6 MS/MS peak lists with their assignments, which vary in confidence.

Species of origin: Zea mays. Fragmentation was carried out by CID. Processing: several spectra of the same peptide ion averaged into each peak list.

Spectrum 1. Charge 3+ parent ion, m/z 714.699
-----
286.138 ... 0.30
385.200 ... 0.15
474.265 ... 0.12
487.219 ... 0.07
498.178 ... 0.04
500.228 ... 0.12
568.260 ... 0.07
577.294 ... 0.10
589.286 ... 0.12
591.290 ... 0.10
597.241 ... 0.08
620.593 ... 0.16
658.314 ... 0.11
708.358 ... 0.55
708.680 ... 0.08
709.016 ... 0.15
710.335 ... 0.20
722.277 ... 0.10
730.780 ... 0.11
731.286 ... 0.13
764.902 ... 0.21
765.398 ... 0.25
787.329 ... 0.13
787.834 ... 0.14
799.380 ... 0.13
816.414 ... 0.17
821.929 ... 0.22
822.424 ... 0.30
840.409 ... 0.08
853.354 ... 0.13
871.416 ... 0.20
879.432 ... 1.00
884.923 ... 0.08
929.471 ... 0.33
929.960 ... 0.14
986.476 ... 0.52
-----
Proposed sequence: GLDVDNLYVSHIQVN(deam)QAQK (90%)
Bond coverage: 10 of 18 | Protein's organism: Zea mays
What each peak is: {"b3": 286.138, "b4": 385.200, "y4": 474.265, "internal YVSH": 487.219, "b5": 500.228, "y10++": 577.294, "y5": 589.286, "b6-NH3": 597.241, "y12++": 708.358, "prec-H2O+++": 708.680, "prec-NH3+++": 709.016, "b7-NH3": 710.335, "y13++": 764.902, "y13++ isotope": 765.398, "y7-NH3": 799.380, "y7": 816.414, "y14++": 821.929, "y14++ isotope": 822.424, "y15++": 879.432, "y17++": 986.476}

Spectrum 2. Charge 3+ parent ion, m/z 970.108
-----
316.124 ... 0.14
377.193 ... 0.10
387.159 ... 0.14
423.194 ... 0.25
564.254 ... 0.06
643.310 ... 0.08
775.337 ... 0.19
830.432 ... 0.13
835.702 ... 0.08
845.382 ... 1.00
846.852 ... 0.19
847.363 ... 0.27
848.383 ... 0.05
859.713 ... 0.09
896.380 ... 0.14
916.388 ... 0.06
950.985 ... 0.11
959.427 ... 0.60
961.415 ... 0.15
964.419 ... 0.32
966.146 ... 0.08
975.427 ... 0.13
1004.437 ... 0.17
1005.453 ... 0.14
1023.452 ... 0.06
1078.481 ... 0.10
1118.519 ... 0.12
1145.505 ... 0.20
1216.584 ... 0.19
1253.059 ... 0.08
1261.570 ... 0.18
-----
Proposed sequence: EWAPGAYSAALVGDFNNWNPNADAMAR (90%)
Bond coverage: 10 of 26
What each peak is: {"b2": 316.124, "y3": 377.193, "b3": 387.159, "y8++": 423.194, "y10-H2O++": 564.254, "b7": 775.337, "y8": 845.382, "y15++": 846.852, "y15++ isotope": 847.363, "y16++": 896.380, "y9": 959.427, "prec-NH3+++": 964.419, "b10": 1004.437, "b10 isotope": 1005.453, "y10": 1145.505, "b12": 1216.584, "y24-NH3++": 1253.059, "y24++": 1261.570}

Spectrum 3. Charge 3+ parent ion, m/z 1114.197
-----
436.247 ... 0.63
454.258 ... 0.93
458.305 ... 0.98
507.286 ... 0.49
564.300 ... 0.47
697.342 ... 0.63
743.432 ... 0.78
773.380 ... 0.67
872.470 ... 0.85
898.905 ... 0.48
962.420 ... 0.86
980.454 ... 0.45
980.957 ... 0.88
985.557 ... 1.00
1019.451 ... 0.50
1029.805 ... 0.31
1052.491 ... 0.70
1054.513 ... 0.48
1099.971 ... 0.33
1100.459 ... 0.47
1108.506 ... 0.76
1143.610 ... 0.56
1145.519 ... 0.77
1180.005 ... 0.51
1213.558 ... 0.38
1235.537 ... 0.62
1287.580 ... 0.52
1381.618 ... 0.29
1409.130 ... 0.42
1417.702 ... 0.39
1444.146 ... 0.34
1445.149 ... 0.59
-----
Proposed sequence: GPVTVAGDAFHPMTPDMAQGGC(cam)SALEDAVVLAR (90%)
Bond coverage: 14 of 32
What each peak is: {"b5-H2O": 436.247, "b5": 454.258, "y4": 458.305, "b6-H2O": 507.286, "b7-H2O": 564.300, "b8": 697.342, "y7": 743.432, "y15++": 773.380, "y8": 872.470, "b19++": 962.420, "y19++": 980.454, "y19++ isotope": 980.957, "y9": 985.557, "b21++": 1019.451, "y30+++": 1029.805, "b11": 1052.491, "prec-NH3+++": 1108.506, "y11": 1143.610, "y23++": 1213.558, "b14": 1381.618, "y14": 1417.702, "y28++": 1444.146}

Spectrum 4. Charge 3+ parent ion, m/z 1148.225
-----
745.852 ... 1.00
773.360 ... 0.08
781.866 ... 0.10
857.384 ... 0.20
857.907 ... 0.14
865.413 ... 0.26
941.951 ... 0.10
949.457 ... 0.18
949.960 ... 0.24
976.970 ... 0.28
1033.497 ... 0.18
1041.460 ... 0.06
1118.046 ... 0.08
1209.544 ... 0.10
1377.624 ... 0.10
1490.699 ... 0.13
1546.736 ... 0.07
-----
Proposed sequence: FPGFYSSAPSPAPAPAPAPAAPPPQESNAPEEAPK (60%)
What each peak is: {"y14++": 745.852, "b8": 857.384, "y17++": 865.413, "y19++": 949.457, "y19++ isotope": 949.960, "y21++": 1033.497, "b10": 1041.460, "b12": 1209.544, "b14": 1377.624, "y14": 1490.699}

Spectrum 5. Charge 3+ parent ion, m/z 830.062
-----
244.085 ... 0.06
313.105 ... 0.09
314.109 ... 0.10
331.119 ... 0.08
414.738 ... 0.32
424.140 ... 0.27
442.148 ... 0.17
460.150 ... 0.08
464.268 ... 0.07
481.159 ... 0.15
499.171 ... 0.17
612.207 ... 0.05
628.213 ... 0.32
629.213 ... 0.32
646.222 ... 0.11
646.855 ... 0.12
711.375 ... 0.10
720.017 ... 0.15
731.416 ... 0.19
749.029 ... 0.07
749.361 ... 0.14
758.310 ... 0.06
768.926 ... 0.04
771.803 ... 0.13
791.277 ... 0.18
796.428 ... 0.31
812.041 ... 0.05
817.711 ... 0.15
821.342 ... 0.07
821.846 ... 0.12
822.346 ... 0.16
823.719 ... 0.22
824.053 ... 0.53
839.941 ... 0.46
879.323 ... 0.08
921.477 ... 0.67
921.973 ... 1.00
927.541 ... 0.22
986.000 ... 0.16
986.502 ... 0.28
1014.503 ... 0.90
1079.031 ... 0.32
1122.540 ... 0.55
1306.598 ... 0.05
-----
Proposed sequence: EN(deam)SEGEYSGLEHEVVPGVVESLK (99%)
Bond coverage: 12 of 22
What each peak is: {"y8++": 414.738, "y9++": 464.268, "y12++": 646.855, "y13++": 711.375, "y7": 731.416, "y15++": 796.428, "b15-H2O++": 821.846, "b15-H2O++ isotope": 822.346, "prec-H2O+++": 824.053, "y16++": 839.941, "y17++": 921.477, "y17++ isotope": 921.973, "y9": 927.541, "y18++": 986.000, "y18++ isotope": 986.502, "y19++": 1014.503, "y20++": 1079.031, "y21++": 1122.540}

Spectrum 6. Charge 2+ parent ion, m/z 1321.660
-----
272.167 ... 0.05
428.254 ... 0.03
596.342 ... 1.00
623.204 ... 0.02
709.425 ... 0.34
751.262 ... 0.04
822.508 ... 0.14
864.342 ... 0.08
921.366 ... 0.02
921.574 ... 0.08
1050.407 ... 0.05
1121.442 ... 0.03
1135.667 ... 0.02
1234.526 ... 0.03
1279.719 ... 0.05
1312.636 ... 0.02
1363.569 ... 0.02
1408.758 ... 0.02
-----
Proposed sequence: GFMGDDQLGEALEGSDVVIIPAGVPR (99%)
Bond coverage: 15 of 25
What each peak is: {"y2": 272.167, "y4": 428.254, "y6": 596.342, "b6": 623.204, "y7": 709.425, "b7": 751.262, "y8": 822.508, "b8": 864.342, "b9": 921.366, "y9": 921.574, "b10": 1050.407, "b11": 1121.442, "y11": 1135.667, "b12": 1234.526, "y13": 1279.719, "prec-H2O++": 1312.636, "b13": 1363.569, "y14": 1408.758}